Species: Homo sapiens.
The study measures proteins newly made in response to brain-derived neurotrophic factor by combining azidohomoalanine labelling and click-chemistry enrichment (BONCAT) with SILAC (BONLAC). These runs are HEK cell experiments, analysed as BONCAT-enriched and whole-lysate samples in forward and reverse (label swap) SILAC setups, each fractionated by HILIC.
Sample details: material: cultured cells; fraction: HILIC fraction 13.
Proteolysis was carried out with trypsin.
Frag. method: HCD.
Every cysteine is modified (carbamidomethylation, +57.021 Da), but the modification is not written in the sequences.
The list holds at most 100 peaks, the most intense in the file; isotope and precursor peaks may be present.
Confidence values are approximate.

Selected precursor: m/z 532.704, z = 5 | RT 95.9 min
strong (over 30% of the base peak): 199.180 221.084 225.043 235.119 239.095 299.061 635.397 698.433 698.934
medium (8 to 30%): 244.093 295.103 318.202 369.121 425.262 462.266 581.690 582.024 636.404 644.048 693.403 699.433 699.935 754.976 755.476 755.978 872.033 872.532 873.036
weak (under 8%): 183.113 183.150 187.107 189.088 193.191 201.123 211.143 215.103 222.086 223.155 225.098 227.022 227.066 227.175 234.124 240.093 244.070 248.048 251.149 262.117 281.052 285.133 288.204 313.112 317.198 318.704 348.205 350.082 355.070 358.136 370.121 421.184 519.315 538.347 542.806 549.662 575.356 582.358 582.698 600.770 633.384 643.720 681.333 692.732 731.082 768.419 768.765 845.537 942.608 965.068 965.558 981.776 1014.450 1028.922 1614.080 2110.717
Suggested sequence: ILDQNFGEPHIPSRLPPLPLHIR
ID confidence: firm, 99%
Mods: none
Formula: C123H195N35O31
Monoisotopic mass: 2658.4758 Da
Intensity explained: 47%
Bond coverage: 11 of 22
Taxon: Homo sapiens
Ion assignments: y12++ isotope = 698.93 | y12++ = 698.43 | y5 = 635.40 | a2 = 199.18 | y12++ 2nd isotope = 699.43 | y15++ = 872.03 | y15+++ = 581.69 | y15+++ isotope = 582.02 | y15++ isotope = 872.53 | y5 isotope = 636.40 | y13++ isotope = 755.48 | y5++ = 318.20 | y3 = 425.26 | y13++ 2nd isotope = 755.98 | y13++ = 754.98 | y12++ 3rd isotope = 699.94 | y15++ 2nd isotope = 873.04 | y17++ = 965.07 | y15+++ 2nd isotope = 582.36 | b2 = 227.18 | y15+++ 3rd isotope = 582.70 | y18+++ = 692.73 | y4 = 538.35 | y7 = 845.54 | y2 = 288.20 | internal DQN = 358.14 | y5++ isotope = 318.70 | internal GEPH = 421.18 | internal PHI = 348.21